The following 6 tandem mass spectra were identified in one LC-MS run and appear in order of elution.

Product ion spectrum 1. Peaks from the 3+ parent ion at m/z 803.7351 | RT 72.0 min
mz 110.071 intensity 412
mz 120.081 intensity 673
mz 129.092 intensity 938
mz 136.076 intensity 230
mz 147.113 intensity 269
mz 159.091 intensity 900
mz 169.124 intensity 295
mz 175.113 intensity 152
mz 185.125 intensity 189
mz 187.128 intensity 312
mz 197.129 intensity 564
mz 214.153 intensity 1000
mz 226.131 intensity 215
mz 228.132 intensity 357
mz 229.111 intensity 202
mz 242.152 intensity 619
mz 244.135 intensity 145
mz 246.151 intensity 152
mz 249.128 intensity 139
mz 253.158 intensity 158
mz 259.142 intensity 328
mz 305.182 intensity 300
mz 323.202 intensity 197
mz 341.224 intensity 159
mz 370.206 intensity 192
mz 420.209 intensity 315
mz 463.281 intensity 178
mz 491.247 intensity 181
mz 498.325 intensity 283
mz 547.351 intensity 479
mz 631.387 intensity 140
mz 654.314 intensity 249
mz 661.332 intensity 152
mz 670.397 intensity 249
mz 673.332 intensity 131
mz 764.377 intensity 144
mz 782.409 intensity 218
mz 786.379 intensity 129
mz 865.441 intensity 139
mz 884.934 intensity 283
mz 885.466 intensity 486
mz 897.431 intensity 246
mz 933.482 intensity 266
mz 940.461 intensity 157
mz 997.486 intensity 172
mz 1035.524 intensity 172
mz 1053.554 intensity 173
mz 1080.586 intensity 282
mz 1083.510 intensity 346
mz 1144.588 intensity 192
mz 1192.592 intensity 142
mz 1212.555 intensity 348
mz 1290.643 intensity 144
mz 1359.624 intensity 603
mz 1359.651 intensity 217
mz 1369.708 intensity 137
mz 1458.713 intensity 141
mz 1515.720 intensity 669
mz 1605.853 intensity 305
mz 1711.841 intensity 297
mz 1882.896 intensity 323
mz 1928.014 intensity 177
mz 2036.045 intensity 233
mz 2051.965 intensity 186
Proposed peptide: QIVWNGPVGVFEWDKYAN(+0.98)GTK
Reliability: 99%
Fragment annotation: imm F (120.081); imm Y (136.076); y1+ (147.113); imm W (159.091); int(PV) (197.129); a2+ (214.153); b2+ (242.152); y3+ (305.182); b3+ (341.224); y4+ (420.209); y5+ (491.247); y6+ (654.314); y7+ (782.409); y16++ (884.934); y8+ (897.431); b9-H2O+ (933.482); y9+ (1083.510); y10+ (1212.555); y11+ (1359.624); y12+ (1458.713); y13+ (1515.720); y15+ (1711.841); y17+ (1882.896); y18-NH3+ (2051.965)

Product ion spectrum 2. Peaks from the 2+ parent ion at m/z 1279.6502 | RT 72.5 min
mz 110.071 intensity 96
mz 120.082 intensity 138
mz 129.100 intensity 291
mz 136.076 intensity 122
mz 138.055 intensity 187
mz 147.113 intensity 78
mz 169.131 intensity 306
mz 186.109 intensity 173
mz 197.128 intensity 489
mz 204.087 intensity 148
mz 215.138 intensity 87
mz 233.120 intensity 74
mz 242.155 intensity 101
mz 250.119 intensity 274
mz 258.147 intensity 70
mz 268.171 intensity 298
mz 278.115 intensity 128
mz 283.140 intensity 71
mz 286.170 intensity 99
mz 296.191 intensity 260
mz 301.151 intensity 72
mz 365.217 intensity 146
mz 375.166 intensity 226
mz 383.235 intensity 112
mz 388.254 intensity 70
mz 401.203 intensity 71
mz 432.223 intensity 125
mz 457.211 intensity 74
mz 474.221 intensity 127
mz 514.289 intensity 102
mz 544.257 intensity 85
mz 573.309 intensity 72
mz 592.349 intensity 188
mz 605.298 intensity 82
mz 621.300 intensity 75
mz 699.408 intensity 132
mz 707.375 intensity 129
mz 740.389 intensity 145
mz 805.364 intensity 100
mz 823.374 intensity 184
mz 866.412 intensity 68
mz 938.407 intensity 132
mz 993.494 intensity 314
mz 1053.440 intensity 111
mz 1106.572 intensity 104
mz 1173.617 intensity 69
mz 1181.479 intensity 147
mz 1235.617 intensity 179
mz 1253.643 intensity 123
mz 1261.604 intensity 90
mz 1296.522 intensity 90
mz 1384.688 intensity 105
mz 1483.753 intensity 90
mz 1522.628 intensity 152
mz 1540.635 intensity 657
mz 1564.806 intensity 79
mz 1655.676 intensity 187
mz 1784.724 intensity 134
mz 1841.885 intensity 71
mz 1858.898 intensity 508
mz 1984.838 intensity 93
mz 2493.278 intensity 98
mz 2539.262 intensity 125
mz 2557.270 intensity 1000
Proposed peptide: ITALDGKPYDVMFIGTENGFLQK selected as M+1
Reliability: 99%
Fragment annotation: imm F (120.082); y1-H2O+ (129.100); imm Y (136.076); y1+ (147.113); b2-H2O+ (197.128); b2+ (215.138); y2-NH3+ (258.147); b3-H2O+ (268.171); int(DGK) (301.151); y3+ (388.254); int(TALD) (401.203); int(NGFL) (432.223); b5+ (514.289); y5+ (592.349); b7+ (699.408); y9+ (993.494); y10+ (1106.572); b11+ (1173.617); y11+ (1253.643); y12+ (1384.688); y13+ (1483.753); b14+ (1564.806); y16-NH3+ (1841.885); y16+ (1858.898)

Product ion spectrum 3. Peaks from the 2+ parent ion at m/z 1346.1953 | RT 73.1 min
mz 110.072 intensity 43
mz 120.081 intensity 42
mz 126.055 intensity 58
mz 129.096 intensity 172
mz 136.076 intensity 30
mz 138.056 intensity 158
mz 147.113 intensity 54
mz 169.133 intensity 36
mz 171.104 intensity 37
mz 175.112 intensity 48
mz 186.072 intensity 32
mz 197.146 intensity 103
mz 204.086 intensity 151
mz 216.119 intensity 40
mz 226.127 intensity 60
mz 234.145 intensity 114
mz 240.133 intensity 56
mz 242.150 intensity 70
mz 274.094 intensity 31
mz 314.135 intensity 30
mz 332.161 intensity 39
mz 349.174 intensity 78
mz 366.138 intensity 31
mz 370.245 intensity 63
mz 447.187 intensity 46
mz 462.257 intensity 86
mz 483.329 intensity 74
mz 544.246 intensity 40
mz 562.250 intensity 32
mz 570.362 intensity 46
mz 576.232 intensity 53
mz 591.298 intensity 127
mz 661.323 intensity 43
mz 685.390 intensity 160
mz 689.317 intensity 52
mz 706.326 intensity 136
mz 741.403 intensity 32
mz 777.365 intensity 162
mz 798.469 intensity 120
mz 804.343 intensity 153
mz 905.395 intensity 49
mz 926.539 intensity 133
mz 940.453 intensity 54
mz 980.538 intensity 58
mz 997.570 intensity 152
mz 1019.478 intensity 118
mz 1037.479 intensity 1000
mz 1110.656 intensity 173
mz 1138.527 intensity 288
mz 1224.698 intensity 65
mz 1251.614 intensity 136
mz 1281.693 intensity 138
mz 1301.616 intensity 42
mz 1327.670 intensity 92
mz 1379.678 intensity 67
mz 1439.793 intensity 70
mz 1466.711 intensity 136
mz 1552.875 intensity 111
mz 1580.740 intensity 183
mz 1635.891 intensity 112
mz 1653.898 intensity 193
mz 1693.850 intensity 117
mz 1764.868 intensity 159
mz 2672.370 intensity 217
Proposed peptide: KQLLSDLQALNSQLTPYADELN(+0.98)SK selected as M+1
Reliability: 90%
Fragment annotation: imm Y (136.076); y1+ (147.113); y2+ (234.145); b2-NH3+ (240.133); int(QL) (242.150); int(PYA) (332.161); y3+ (349.174); b3+ (370.245); int(PYAD) (447.187); y4+ (462.257); b4+ (483.329); b5+ (570.362); int(PYADE) (576.232); y5+ (591.298); b6+ (685.390); int(PYADEL) (689.317); y6+ (706.326); y7+ (777.365); b7+ (798.469); b8+ (926.539); b9-NH3+ (980.538); b9+ (997.570); y9-H2O+ (1019.478); y9+ (1037.479); b10+ (1110.656); y10+ (1138.527); b11+ (1224.698); y11+ (1251.614); y12+ (1379.678); b13+ (1439.793); y13+ (1466.711); b14+ (1552.875); y14+ (1580.740); y15+ (1693.850); y16+ (1764.868)

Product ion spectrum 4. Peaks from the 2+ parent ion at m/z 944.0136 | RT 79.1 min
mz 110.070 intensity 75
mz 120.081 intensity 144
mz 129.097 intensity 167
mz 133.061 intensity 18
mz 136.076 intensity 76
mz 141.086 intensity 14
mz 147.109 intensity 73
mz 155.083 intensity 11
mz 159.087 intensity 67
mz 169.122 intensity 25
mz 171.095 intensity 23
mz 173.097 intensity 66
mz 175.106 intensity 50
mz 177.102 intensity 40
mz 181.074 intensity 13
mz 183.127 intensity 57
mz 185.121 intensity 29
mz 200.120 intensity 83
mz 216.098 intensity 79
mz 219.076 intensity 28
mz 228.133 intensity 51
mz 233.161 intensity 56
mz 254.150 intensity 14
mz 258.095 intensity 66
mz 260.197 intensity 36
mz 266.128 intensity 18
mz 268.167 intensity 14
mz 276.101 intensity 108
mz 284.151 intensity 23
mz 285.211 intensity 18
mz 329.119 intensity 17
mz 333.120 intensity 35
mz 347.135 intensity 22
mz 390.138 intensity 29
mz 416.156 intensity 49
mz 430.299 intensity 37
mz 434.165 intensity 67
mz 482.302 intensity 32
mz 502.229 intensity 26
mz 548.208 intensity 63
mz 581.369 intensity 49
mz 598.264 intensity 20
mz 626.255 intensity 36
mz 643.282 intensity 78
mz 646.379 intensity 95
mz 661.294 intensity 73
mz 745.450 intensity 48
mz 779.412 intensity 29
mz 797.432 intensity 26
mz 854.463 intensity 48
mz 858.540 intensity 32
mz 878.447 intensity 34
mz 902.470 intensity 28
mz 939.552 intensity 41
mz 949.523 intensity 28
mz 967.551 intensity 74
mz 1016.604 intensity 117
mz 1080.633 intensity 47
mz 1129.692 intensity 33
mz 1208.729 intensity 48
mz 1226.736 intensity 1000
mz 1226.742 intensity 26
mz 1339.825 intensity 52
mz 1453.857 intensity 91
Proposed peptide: SAGW(+31.99)NIPIGTLVSEGILK
Reliability: 90%
Fragment annotation: b3+ (216.098); int(NI) (228.133); y2+ (260.197); int(PIG) (268.167); int(W(+31.99)N) (333.120); int(AGW(+31.99)) (347.135); int(GW(+31.99)N) (390.138); b4-H2O+ (416.156); y4+ (430.299); b4+ (434.165); b5+ (548.208); int(PIGTLV) (581.369); b6-H2O+ (643.282); y6+ (646.379); b6+ (661.294); y7+ (745.450); y8+ (858.540); y10+ (1016.604); y11+ (1129.692); y12-H2O+ (1208.729); y12+ (1226.736); y13+ (1339.825); y14+ (1453.857)

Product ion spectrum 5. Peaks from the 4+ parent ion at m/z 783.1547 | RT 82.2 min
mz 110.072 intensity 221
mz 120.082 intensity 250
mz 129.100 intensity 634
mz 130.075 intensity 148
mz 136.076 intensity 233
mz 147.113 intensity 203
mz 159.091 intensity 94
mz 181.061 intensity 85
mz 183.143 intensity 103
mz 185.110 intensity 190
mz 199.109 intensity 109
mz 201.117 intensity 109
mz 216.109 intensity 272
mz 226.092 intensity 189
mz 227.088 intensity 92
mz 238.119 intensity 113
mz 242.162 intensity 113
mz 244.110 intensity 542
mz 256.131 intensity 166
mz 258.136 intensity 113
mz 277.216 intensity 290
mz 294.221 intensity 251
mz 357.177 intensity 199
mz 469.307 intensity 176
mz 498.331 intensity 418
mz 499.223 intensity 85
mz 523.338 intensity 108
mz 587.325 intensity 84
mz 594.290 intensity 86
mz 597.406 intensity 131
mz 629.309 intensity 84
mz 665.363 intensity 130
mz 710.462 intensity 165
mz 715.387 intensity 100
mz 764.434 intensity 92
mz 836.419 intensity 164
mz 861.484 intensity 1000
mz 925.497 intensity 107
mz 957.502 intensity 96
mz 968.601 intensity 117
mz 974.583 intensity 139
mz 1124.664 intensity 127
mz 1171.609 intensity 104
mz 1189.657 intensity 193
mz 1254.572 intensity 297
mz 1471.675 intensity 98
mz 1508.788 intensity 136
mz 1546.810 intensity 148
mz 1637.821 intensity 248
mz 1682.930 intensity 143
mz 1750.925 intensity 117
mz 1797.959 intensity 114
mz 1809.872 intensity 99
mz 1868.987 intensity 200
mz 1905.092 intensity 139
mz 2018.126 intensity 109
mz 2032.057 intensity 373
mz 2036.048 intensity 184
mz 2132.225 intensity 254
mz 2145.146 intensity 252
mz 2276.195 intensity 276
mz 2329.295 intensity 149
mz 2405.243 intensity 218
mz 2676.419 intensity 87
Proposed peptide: QDLPSALEMLYADHNEISKLPVNYLQK
Reliability: 99%
Fragment annotation: imm H (110.072); imm Y (136.076); y1+ (147.113); int(PSA-H2O) (238.119); int(PSA) (256.131); b3+ (357.177); int(PVNYL) (587.325); b6-H2O+ (594.290); y5+ (665.363); y6+ (764.434); b8-H2O+ (836.419); y7+ (861.484); y8+ (974.583); y14+ (1682.930); y15+ (1797.959); y16+ (1868.987); y17+ (2032.057); y18+ (2145.146); y19+ (2276.195); y20+ (2405.243); y23+ (2676.419)

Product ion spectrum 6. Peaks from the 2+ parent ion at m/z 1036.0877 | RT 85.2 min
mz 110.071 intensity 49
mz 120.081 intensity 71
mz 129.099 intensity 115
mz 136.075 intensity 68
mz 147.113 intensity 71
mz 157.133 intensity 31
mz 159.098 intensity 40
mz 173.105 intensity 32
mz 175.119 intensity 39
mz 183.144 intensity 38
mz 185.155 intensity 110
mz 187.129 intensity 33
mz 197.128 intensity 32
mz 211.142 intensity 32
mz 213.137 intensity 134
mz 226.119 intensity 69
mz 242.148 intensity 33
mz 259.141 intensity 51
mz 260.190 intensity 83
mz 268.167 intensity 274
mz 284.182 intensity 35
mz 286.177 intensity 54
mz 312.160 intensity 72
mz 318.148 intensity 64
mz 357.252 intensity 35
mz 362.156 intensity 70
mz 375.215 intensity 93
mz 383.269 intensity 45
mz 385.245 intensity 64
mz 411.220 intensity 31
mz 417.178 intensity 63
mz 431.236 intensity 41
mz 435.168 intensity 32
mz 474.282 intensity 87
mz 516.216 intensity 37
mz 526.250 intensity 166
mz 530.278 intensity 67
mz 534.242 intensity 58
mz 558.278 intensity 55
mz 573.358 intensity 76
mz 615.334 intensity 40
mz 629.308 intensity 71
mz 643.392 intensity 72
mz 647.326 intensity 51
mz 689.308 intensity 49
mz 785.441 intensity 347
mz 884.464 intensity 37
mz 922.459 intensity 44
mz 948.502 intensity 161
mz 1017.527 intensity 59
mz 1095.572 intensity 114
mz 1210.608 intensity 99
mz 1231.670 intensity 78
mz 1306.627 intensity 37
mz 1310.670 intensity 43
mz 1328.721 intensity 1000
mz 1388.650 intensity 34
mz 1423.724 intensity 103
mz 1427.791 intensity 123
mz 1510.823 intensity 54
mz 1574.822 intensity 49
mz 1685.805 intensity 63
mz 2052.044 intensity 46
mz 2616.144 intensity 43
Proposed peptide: VIIGLM(+15.99)VPPVLYDVQELR selected as M+1
Reliability: 90%
Fragment annotation: imm Y (136.075); y1+ (175.119); int(GLM(+15.99)) (318.148); b4+ (383.269); int(IGLM(+15.99)) (431.236); b6+ (643.392); y7+ (922.459); y8-H2O+ (1017.527); y10+ (1231.670); y11+ (1328.721); y12+ (1427.791); y13-CH4SO+ (1510.823); y13+ (1574.822)

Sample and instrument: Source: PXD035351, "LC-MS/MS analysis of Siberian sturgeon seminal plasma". The sample was taken from Acipenser baerii. Conditions of this sample: material: seminal plasma; treatment: LH-RH injection. The digest was prepared with trypsin. Acquisition was done on Orbitrap Exploris 480.